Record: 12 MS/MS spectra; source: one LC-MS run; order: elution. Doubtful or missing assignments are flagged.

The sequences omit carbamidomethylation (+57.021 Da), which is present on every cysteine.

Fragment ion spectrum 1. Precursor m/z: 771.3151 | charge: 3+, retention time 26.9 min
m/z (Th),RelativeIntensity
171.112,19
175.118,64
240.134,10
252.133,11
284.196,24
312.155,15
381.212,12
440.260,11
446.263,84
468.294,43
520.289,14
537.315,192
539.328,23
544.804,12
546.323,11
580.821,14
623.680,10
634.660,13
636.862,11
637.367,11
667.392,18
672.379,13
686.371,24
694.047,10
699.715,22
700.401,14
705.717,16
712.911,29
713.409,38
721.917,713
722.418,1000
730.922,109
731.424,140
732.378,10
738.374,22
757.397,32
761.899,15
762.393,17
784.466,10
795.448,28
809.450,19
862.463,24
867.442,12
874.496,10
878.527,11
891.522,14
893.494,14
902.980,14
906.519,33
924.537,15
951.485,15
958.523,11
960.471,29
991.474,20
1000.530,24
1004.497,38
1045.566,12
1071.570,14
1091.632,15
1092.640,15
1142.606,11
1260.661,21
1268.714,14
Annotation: y1 175.12, b3-H2O 240.13, y8 757.40
Best hit: ASVAS(ph)DPES(ph)PPGGNEPAAASGQR (prob. 20%) / ASVASDPES(ph)PPGGNEPAAAS(ph)GQR (prob. 15%) / AS(ph)VASDPES(ph)PPGGNEPAAASGQR (prob. 10%) / ASVAS(ph)DPESPPGGNEPAAAS(ph)GQR (prob. 5%) / something else (prob. 50%)

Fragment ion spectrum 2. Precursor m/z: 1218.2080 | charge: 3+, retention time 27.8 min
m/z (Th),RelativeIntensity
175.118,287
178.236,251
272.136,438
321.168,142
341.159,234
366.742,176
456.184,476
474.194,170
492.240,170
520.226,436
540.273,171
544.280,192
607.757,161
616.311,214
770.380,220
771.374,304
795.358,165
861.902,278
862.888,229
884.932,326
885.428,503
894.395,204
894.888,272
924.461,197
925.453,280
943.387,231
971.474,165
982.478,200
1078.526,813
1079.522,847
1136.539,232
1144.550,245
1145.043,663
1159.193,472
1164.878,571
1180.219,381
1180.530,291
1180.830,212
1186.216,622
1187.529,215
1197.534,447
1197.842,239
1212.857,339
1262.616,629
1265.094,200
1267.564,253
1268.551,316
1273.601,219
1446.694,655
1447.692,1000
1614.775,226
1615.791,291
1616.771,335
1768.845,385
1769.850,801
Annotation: y1 175.12, b2 272.14, b3-H3PO4 341.16, b4-H3PO4 456.18, int. PGGHGN 520.23, y6 616.31, y8 770.38, y20^2 884.93, y20^2+i 885.43, y10 924.46, y12 1078.53, y12+i 1079.52, y26^2 1144.55, y14 1262.62, b11-H3PO4 1267.56, y16 1446.69, y16+i 1447.69, y18 1614.78, y18+i 1615.79, y20 1768.85, y20+i 1769.85
Best hit: RDS(ph)DM(ox)ASHIQQPGGHGNPGPAPSPSPGPGPGPGASER (prob. 50%) / RDSDM(ox)AS(ph)HIQQPGGHGNPGPAPSPSPGPGPGPGASER (prob. 35%)

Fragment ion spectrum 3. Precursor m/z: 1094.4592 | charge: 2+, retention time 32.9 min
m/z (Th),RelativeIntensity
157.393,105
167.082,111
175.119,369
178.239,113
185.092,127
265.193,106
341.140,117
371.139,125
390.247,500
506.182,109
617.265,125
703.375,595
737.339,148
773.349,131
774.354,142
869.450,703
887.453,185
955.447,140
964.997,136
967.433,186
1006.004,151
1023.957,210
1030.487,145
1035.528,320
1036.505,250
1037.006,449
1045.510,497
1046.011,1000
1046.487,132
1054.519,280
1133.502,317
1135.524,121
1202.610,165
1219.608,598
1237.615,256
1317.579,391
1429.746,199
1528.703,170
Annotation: y1 175.12, b4-H2O 371.14, y3 390.25, y6 703.38, b8 773.35, y8-H3PO4 869.45, y8 967.43, y10-H3PO4 1133.50, y12-H3PO4 1317.58
Best hit: M(ox)GPSSSPIPSPS(ph)PS(ph)PTDSKR (prob. 85%) / something else (prob. 15%)

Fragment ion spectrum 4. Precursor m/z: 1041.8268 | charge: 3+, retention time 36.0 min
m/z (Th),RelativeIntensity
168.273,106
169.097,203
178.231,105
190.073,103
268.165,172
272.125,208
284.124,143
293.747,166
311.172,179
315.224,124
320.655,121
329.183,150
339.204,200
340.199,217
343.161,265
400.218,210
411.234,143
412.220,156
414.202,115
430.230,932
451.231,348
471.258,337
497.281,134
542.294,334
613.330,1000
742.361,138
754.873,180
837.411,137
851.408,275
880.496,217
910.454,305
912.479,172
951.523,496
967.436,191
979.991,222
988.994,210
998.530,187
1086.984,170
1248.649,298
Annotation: int. AP 169.10, int. PAV 268.17, int. AEA 272.13, int. PGE 284.12, b3-H2O 311.17, b3 329.18, int. APAV 339.20, int. AEAA 343.16, b4 400.22, y4-H2O 412.22, y4 430.23, int. PGPAQ 451.23, b5 471.26, b6 542.29, b7 613.33, b10 880.50, b11 951.52, b21^2 979.99, y21^2 1086.98
Best hit: KAEAAAAPAVAPGPAQPGHVS(ph)PTPATTS(ph)PGEK (prob. 50%) / KAEAAAAPAVAPGPAQPGHVSPT(ph)PATTS(ph)PGEK (prob. 20%) / KAEAAAAPAVAPGPAQPGHVS(ph)PT(ph)PATTSPGEK (prob. 5%) / something else (prob. 25%)

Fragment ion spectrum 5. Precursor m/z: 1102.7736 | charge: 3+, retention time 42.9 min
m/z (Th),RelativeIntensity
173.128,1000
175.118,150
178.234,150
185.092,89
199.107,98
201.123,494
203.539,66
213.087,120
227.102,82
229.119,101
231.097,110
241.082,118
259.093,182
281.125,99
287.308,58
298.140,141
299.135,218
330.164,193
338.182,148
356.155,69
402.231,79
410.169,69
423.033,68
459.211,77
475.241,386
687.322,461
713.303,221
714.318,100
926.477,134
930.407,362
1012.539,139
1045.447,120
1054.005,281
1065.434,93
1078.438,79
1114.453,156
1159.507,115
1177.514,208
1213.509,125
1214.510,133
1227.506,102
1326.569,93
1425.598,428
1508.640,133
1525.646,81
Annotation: a2 173.13, y1 175.12, int. PS 185.09, int. EP-CO 199.11, b2 201.12, int. PD 213.09, int. EP 227.10, int. VE 229.12, int. EE-CO 231.10, int. EE-H2O 241.08, int. EE 259.09, int. PSN-H2O 281.13, int. PEA 298.14, int. PSN 299.14, b3 330.16, y2 338.18, b4 459.21, y3 475.24, y5 687.32, y12-H3PO4^2 713.30, y7 930.41, y8 1045.45, y9-H3PO4 1114.45, y10-H3PO4 1213.51, y10-H3PO4+i 1214.51, y12-H3PO4 1425.60
Best hit: TVEEPSNPEASSSTSVT(ph)PDVS(ph)DNEPDHYR (prob. 25%) / TVEEPS(ph)NPEASSSTSVTPDVS(ph)DNEPDHYR (prob. 20%) / TVEEPSNPEASSSTS(ph)VTPDVS(ph)DNEPDHYR (prob. 10%) / TVEEPSNPEAS(ph)SSTSVTPDVS(ph)DNEPDHYR (prob. 10%) / something else (prob. 35%)

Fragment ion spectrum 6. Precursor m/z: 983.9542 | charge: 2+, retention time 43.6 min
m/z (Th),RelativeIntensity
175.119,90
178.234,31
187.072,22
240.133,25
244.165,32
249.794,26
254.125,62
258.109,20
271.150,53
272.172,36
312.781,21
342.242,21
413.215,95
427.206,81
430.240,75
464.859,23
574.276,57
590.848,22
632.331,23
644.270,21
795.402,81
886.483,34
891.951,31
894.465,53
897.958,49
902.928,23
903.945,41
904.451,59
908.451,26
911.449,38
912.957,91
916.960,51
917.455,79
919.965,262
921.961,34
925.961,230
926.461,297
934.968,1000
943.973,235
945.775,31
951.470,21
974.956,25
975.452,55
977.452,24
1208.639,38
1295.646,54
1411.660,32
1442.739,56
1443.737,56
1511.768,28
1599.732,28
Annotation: y1 175.12, b2-NH3 254.13, b2 271.15, y4-NH3 413.22, b4-H3PO4 427.21, y4 430.24, b5-H3PO4 574.28, y6 632.33, y7 795.40, y8 894.47, prec-H3PO4^2 934.97, prec-H2O^2 974.96, prec-NH3^2 975.45, y11 1208.64, y12 1295.65, y13 1442.74, y13+i 1443.74, y14-H3PO4 1511.77
Best hit: NRSS(ph)FSTNVVYTTPGTR (prob. 70%) / NRS(ph)SFSTNVVYTTPGTR (prob. 30%)

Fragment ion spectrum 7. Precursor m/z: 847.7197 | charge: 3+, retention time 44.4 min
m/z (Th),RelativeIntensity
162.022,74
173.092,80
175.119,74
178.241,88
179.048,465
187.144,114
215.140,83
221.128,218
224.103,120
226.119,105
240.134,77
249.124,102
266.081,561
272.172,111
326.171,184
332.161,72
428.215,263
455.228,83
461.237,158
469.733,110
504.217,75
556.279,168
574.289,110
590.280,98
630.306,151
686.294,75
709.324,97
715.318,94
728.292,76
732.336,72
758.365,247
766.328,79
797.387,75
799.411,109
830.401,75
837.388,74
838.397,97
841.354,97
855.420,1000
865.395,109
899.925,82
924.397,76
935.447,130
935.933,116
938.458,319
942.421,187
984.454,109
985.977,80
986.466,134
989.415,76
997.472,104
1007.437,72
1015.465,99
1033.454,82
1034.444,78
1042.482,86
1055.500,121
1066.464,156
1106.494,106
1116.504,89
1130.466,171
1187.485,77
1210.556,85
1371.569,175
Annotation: b3 326.17, y8^2 428.22, b4-H2O 455.23, y4 461.24, y9-H3PO4^2 469.73, b5-H2O 556.28, b5 574.29, y5 590.28, y7 758.37, y8-NH3 838.40, y8 855.42, y17-H3PO4^2 899.93, y18-H3PO4^2 935.45, y9-H3PO4 938.46, y19-H3PO4^2 985.98, b10 1033.45
Best hit: (pyro)-QLTFTAEDSGKESKT(ph)PPAEGQEK (prob. 85%) / (pyro)-QLTFTAEDSGKES(ph)KTPPAEGQEK (prob. 5%)

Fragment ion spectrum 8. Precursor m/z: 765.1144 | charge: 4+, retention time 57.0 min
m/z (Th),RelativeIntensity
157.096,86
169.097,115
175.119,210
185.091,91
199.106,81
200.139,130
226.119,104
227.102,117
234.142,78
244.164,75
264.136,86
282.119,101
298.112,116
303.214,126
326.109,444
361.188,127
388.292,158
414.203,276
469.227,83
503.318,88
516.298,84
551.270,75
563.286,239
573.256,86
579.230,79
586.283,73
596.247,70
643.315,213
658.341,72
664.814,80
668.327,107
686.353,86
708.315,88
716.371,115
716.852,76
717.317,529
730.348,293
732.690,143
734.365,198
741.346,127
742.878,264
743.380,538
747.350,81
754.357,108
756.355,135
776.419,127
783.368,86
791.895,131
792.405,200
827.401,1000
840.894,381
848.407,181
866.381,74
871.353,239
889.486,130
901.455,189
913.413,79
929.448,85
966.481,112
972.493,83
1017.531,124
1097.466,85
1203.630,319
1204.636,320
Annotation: y1 175.12, int. GAP 226.12, y9^2 414.20, y7 643.32, y8 730.35, b17-H3PO4^2 791.90, y9 827.40, b17^2 840.89
Best hit: SSGNPS(ph)PPALGEGPRPVPPPCVPSGGGAPER (prob. 35%) / S(ph)SGNPSPPALGEGPRPVPPPCVPSGGGAPER (prob. 10%) / SS(ph)GNPSPPALGEGPRPVPPPCVPSGGGAPER (prob. 10%) / something else (prob. 45%)

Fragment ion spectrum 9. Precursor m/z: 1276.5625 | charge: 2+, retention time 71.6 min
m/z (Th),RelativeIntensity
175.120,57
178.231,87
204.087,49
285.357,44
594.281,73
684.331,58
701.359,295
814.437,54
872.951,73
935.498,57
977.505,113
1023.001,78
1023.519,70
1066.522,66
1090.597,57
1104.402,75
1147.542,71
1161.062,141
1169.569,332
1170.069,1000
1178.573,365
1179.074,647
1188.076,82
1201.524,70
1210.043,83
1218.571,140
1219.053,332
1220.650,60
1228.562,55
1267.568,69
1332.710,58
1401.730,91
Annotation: y1 175.12, y6-NH3 684.33, y6 701.36, y7 814.44, y8 977.51, y18-H3PO4^2 1023.00, y9 1090.60, prec-H2O^2 1267.57, y11 1332.71, y12-H3PO4 1401.73
Best hit: QNS(ph)ATERADS(ph)IEIYIPEAQTR (prob. 60%) / QNSAT(ph)ERADS(ph)IEIYIPEAQTR (prob. 25%) / something else (prob. 15%)

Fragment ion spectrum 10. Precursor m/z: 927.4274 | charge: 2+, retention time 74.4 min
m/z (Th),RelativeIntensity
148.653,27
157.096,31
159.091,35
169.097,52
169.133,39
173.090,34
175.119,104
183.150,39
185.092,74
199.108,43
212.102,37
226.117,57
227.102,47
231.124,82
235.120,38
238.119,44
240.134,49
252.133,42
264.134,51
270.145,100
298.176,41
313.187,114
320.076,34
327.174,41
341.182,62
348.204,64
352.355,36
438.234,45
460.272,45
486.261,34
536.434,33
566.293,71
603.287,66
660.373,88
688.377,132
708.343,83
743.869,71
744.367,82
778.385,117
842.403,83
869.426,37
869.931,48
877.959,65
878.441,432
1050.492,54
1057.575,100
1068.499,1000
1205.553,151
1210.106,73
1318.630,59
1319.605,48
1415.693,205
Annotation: int. AP 169.10, y1 175.12, int. PE-CO 199.11, int. PE 227.10, int. HP 235.12, b3-H3PO4 270.15, b4-H3PO4 341.18, int. PLH 348.20, b5-H3PO4 438.23, y4 566.29, y9^2 603.29, b7-H3PO4 688.38, y12^2 743.87, y12^2+i 744.37, y13-H3PO4^2 778.39, y6 842.40, prec-H3PO4^2 878.44, y8-H2O 1050.49, y8 1068.50, y9 1205.55, y10 1318.63, y11 1415.69
Best hit: SLS(ph)APLHPEFEEVYR (prob. 75%) / S(ph)LSAPLHPEFEEVYR (prob. 25%)

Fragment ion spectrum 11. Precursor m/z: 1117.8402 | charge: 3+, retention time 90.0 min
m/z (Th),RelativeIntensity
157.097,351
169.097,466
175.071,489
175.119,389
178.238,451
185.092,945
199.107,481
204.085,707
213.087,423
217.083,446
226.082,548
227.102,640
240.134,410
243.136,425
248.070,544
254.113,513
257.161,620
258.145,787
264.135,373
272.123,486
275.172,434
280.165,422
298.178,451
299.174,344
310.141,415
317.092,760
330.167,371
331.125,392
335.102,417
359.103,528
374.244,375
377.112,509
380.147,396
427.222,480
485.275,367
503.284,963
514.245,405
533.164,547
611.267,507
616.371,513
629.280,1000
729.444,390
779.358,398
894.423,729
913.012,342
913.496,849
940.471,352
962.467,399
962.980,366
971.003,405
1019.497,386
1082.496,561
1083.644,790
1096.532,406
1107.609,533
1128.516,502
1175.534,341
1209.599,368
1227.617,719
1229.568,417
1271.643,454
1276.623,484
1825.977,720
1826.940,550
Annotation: b2 175.07, y4-H2O^2 243.14, int. SPS-H2O 254.11, y2-H2O 257.16, y2-NH3 258.15, int. SPS 272.12, y2 275.17, int. PSI-H2O 280.17, int. PSI 298.18, b3-H2O 317.09, int. SIE 330.17, b3 335.10, int. CSE-H2O 359.10, y3 374.24, int. CSE 377.11, int. SEY 380.15, int. PSIE 427.22, y4-H2O 485.28, y4 503.28, b5-H2O 533.16, y5 616.37, int. PSIESD 629.28, y6 729.44, y17^2 1019.50, y9 1083.64
Best hit: SSCSEYSPSIESDPEGFEIS(ph)PEKIIEVQK (prob. 80%) / SSCSEYSPSIES(ph)DPEGFEISPEKIIEVQK (prob. 5%) / something else (prob. 15%)

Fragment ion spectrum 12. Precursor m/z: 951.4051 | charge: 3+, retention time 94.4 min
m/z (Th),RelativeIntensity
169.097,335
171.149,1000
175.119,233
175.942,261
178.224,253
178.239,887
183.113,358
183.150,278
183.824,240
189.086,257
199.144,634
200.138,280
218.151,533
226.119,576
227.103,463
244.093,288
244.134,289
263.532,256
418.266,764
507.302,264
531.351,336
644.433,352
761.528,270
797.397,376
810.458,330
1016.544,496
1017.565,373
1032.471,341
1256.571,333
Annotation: a2 171.15, b2 199.14, y2-H2O 200.14, y2 218.15, y4 418.27, y5 531.35, y6 644.43
Best hit: VVIDS(ph)DTEDS(ph)GSDENLDQELLSLAK (prob. 20%) / VVIDS(ph)DTEDSGS(ph)DENLDQELLSLAK (prob. 20%) / VVIDSDTEDS(ph)GS(ph)DENLDQELLSLAK (prob. 20%) / VVIDS(ph)DT(ph)EDSGSDENLDQELLSLAK (prob. 10%) / something else (prob. 30%)

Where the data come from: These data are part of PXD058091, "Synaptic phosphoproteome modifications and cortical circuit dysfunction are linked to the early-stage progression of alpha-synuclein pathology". Organism of origin: Mus musculus. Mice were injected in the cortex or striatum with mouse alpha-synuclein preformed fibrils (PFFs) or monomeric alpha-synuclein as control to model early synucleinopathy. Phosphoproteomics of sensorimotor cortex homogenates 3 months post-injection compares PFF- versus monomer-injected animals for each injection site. Recorded for this sample: strain: C57; material: sensorimotor cortex homogenate; treatment: monomeric alpha-synuclein (control); time: 3 months post-injection; extract: phosphopeptide enrichment (PolyMAC). Protease used: trypsin. Setup: Orbitrap Fusion Lumos, HCD.